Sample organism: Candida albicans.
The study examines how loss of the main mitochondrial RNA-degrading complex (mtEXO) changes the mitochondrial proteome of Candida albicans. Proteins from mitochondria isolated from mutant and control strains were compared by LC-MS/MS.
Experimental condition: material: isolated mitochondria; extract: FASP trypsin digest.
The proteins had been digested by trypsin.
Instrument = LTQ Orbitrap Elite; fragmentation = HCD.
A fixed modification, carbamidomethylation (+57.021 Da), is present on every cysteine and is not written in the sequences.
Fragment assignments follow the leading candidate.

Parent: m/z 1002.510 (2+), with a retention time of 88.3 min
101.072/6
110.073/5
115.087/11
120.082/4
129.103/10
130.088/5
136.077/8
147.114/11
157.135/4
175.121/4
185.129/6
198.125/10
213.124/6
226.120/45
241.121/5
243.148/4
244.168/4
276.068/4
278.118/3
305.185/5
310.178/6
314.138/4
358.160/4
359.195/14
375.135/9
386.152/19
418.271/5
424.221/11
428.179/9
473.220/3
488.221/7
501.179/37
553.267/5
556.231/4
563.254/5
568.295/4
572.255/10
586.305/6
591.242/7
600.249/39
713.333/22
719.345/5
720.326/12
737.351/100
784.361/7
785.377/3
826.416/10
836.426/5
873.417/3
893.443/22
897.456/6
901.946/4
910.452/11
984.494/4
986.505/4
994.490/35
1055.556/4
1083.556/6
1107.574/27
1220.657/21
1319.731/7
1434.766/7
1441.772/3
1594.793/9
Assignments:
  147.11 y1 +K
  310.18 y2 +Y
  424.22 y3 +N
  553.27 y4 +E
  737.35 y6 +PS
  836.43 y7 +V
  893.44 y8 +G
  994.49 y9 +T
  1107.57 y10 +I
  1220.66 y11 +I
  1319.73 y12 +V
  1434.77 y13 +D
  1594.79 y14 +C
  910.45 y16 2+ +PQ
  185.13 b2 +LA
  897.46 b8
  129.10 y1-H2O
  130.09 y1-NH3
  719.35 y6-H2O
  720.33 y6-NH3
  901.95 y16-NH3 2+
  157.14 a2
  198.13 int(PQ-CO)
  226.12 int(PQ)
  276.07 int(CD)
  278.12 int(NY)
  314.14 int(PSE)
  375.14 int(CDV)
  386.15 int(PQC)
  428.18 int(PSEN)
  488.22 int(CDVI)
  501.18 int(PQCD)
  591.24 int(PSENY)
  600.25 int(PQCDV)
  713.33 int(PQCDVI)
  101.07 Q immonium
  136.08 Y immonium
Proposed peptide: LAPQCDVIITGVPSENYK, high
Matched intensity: 79%
Organism: Candida albicans
Residues the ladder does not order: L1-A2, P3-Q4, P13-S14